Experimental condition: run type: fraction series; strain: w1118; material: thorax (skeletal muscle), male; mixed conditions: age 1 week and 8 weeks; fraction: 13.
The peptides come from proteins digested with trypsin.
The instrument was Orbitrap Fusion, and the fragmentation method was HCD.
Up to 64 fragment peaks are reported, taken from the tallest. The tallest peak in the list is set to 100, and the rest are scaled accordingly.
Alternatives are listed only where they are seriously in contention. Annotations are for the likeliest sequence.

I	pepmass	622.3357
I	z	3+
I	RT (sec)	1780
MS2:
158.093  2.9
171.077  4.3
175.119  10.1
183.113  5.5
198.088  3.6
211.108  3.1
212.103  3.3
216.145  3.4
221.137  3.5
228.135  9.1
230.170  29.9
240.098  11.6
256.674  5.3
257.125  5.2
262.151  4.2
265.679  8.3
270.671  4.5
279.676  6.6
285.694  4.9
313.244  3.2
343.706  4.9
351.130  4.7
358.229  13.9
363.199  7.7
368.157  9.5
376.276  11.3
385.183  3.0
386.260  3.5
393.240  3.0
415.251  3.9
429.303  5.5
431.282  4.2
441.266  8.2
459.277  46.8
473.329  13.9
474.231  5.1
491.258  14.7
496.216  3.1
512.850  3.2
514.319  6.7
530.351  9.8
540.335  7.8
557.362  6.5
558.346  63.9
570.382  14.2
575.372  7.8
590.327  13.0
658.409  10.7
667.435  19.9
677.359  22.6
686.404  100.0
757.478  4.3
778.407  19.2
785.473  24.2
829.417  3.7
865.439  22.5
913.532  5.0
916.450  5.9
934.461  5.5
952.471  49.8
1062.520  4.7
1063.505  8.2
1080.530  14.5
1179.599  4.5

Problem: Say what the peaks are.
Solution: 175.119 [y1 +R], 262.151 [y2 +S], 363.199 [y3 +T], 491.258 [y4 +Q], 590.327 [y5 +V], 677.359 [y6 +S], 778.407 [y7 +T], 865.439 [y8 +S], 952.471 [y9 +S], 1080.530 [y10 +Q], 1179.599 [y11 +V], 358.229 [b1 +[TMT6plex]-Q], 459.277 [b2 +T], 558.346 [b3 +V], 686.404 [b4 +Q], 785.473 [b5 +V], 913.532 [b6 +Q], 158.093 [y1-NH3], 474.231 [y4-NH3], 934.461 [y9-H2O], 1062.520 [y10-H2O], 1063.505 [y10-NH3], 441.266 [b2-H2O], 540.335 [b3-H2O], 431.282 [a2], 530.351 [a3], 658.409 [a4], 757.478 [a5], 228.135 [int(VQ)], 230.170 [cleaved tag]

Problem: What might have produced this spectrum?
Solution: [TMT6plex]-QTVQVQSSTSVQTSR, 99%

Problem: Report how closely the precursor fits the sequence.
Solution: The expected m/z is 622.3357, making the error 0.0 ppm.

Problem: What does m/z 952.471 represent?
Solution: m/z 952.471 is y9: the last 9 residues (SSTSVQTSR), charge 1+.

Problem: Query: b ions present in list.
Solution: b1, b2, b3, b4, b5 and b6.

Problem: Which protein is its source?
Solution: RH45712p (dokb, Q9VU75), residues 152 to 166.